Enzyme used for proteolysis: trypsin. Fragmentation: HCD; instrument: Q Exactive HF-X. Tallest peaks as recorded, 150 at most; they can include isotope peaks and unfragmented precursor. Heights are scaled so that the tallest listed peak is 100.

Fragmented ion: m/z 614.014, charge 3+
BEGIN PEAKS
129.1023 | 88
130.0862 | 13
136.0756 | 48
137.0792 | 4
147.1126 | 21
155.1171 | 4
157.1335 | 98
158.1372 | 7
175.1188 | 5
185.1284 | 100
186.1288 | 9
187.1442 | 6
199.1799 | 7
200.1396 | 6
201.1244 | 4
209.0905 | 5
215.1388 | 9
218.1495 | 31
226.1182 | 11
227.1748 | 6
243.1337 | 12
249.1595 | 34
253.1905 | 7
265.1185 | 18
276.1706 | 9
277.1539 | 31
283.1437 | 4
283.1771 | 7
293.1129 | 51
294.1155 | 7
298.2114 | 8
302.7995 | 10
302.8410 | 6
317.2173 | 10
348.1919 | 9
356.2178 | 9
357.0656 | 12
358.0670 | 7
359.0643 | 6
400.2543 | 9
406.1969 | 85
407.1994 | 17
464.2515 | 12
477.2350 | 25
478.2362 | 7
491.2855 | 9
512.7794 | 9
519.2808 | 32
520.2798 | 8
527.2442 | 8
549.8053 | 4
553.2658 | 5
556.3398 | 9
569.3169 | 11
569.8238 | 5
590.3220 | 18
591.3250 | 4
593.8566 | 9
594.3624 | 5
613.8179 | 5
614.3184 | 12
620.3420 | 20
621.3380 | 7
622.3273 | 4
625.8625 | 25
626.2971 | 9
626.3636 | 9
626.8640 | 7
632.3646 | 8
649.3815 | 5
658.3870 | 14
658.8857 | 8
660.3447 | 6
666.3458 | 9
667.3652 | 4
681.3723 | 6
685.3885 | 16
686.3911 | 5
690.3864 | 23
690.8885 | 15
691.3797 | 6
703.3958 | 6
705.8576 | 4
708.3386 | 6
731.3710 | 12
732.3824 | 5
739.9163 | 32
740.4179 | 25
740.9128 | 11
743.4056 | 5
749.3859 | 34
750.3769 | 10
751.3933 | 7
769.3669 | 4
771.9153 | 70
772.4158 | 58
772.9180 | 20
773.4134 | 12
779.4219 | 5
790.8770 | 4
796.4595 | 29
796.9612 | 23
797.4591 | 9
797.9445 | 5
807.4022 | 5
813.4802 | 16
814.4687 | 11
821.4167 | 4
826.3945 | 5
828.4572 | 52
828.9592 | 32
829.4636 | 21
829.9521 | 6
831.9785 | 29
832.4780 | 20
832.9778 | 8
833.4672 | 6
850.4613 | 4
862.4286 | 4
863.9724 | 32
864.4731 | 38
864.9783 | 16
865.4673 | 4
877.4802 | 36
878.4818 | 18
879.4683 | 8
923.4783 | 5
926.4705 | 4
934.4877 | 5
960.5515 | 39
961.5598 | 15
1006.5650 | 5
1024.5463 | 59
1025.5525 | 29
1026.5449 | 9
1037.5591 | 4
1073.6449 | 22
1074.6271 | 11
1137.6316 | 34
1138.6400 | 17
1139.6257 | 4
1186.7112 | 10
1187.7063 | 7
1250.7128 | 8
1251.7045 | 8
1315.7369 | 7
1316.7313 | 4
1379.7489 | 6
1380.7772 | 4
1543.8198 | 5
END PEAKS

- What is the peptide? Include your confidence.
  IAIYELLFKEGVM(ox)VAK, 0.99

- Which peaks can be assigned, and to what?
  y1: 147.1126
y2: 218.1495
y3: 317.2173
y4: 464.2515
y6: 620.3420
y7: 749.3859
y8: 877.4802
y9: 1024.5463
y9²⁺: 512.7794
y10: 1137.6316
y10²⁺: 569.3169
y11: 1250.7128
y11²⁺: 625.8625
y12: 1379.7489
y12²⁺: 690.3864
y13²⁺: 771.9153
y14²⁺: 828.4572
y15²⁺: 863.9724
b2: 185.1284
b3: 298.2114
b5: 590.3220
b6: 703.3958
y1-H2O: 129.1023
y1-NH3: 130.0862
y2-H2O: 200.1396
y2-NH3: 201.1244
y4-CH4SO: 400.2543
y7-H2O: 731.3710
y8-CH4SO: 813.4802
y9-CH4SO: 960.5515
y11-CH4SO: 1186.7112
y12-CH4SO²⁺: 658.3870
y12-H2O²⁺: 681.3723
y13-CH4SO²⁺: 739.9163
y14-CH4SO²⁺: 796.4595
y15-CH4SO²⁺: 831.9785
b6-H2O: 685.3885
b9-H2O: 1073.6449
b9-NH3: 1074.6271
a2: 157.1335
internal-LL-CO: 199.1799
internal-EL-CO: 215.1388
internal-LL: 227.1748
internal-EL: 243.1337
internal-IY-CO: 249.1595
internal-YE-CO: 265.1185
internal-FK: 276.1706
internal-IY: 277.1539
internal-YE: 293.1129
internal-AIY: 348.1919
internal-ELL: 356.2178
internal-IYE: 406.1969
internal-AIYE: 477.2350
internal-IYEL: 519.2808
imm(Y): 136.0756
imm(Y) 13C: 137.0792
a2 13C: 158.1372
internal-YE 13C: 294.1155
internal-IYE 13C: 407.1994
internal-AIYE 13C: 478.2362
internal-IYEL 13C: 520.2798
y10²⁺ 13C: 569.8238
b5 13C: 591.3250
y11²⁺ 13C: 626.3636
y11²⁺ 13C2: 626.8640
y12-CH4SO²⁺ 13C: 658.8857
b6-H2O 13C: 686.3911
y12²⁺ 13C: 690.8885
y13-CH4SO²⁺ 13C: 740.4179
y13-CH4SO²⁺ 13C2: 740.9128
y13²⁺ 13C: 772.4158
y13²⁺ 13C2: 772.9180
y13²⁺ 13C3: 773.4134
y14-CH4SO²⁺ 13C: 796.9612
y14-CH4SO²⁺ 13C2: 797.4591
y14²⁺ 13C: 828.9592
y14²⁺ 13C2: 829.4636
y15-CH4SO²⁺ 13C: 832.4780
y15-CH4SO²⁺ 13C2: 832.9778
y15²⁺ 13C: 864.4731
y15²⁺ 13C2: 864.9783
y8 13C: 878.4818
y9-CH4SO 13C: 961.5598
y9 13C: 1025.5525
y10 13C: 1138.6400
y11-CH4SO 13C: 1187.7063

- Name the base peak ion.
  What appears at m/z 185.1284 is b2, namely the first 2 residues (IA), charge 1+.

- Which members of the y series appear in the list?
  y1, y2, y3, y4, y6, y7, y8, y9, y10, y11, y12, y13, y14 and y15.

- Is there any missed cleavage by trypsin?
  Missed cleavages: 1; C-terminal to K9.